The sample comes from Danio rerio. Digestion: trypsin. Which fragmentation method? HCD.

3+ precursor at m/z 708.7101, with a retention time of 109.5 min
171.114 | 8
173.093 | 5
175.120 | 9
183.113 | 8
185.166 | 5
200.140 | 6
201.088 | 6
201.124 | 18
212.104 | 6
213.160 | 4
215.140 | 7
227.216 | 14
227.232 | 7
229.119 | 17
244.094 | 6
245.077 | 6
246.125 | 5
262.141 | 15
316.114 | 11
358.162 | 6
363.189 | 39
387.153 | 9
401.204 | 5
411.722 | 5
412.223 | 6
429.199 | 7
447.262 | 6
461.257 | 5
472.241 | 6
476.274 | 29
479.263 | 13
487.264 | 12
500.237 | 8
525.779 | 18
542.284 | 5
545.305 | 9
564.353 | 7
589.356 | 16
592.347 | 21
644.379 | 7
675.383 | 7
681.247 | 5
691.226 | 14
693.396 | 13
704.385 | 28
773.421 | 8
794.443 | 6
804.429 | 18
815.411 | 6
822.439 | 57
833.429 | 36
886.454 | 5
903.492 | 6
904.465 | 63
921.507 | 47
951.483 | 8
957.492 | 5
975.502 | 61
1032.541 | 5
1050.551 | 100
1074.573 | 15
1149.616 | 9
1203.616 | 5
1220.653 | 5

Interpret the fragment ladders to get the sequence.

For precursor m/z 708.7101 and charge 3+: neutral mass 2123.108 Da.

y fragments, read from the C-terminus, starting with one water and one proton (19.018):
y2 262.141: +243.123 = possibly D + K, or R + S
y3 363.189: +101.048 = T
y4 476.274: +113.085 = L/I
y5 589.356: +113.082 = L/I
y6 704.385: +115.029 = D
y7 833.429: +129.044 = E
y8 904.465: +71.036 = A
y9 975.502: +71.037 = A
y10 1074.573: +99.071 = V
y11 1203.616: +129.043 = E
Step from the last y ion to MH+: 920.50 = a gap, left open

The b ladder begins at 1.007 (a proton) and is read from the N-terminus:
b2 213.160: +212.153 = possibly L/I + V
b4 479.263: +266.103 = possibly E + H
b5 592.347: +113.084 = L/I
b6 693.396: +101.049 = T
b7 822.439: +129.043 = E
b8 921.507: +99.068 = V
b9 1050.551: +129.044 = E
b10 1149.616: +99.065 = V
b11 1220.653: +71.037 = A

Together the steps give {212.153}{266.103}LTEVEVAAEDLLT{243.123}, with each open stretch written as its mass. L = Leu or Ile.

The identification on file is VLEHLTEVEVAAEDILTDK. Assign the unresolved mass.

The gap of 212.153 is VL, calculated 212.152.
The gap of 266.103 is EH, calculated 266.102.
The gap of 243.123 is DK, calculated 243.122.
Peptide mass: 2123.100 Da (calculated).

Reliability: 99%
Fragment assignments: y2 +DK 262.141; y3 +T 363.189; y4 +L 476.274; y5 +I 589.356; y6 +D 704.385; y7 +E 833.429; y8 +A 904.465; y9 +A 975.502; y10 +V 1074.573; y11 +E 1203.616; b2 +VL 213.160; b4 +EH 479.263; b5 +L 592.347; b6 +T 693.396; b7 +E 822.439; b7(2+) 411.722; b8 +V 921.507; b8(2+) 461.257; b9 +E 1050.551; b9(2+) 525.779; b10 +V 1149.616; b11 +A 1220.653; y3-H2O(2+) 173.093; y7-H2O 815.411; y8-H2O 886.454; y9-H2O 957.492; b6-H2O 675.383; b7-H2O 804.429; b8-H2O 903.492; b9-H2O 1032.541; a2 185.166; a5 564.353; a7 794.443; internal-VA 171.114; internal-AE 201.088; internal-EV-CO 201.124; internal-LT 215.140; internal-EV 229.119; internal-ED 245.077; internal-AED 316.114; internal-EVE 358.162; internal-AAED 387.153; internal-AEDI 429.199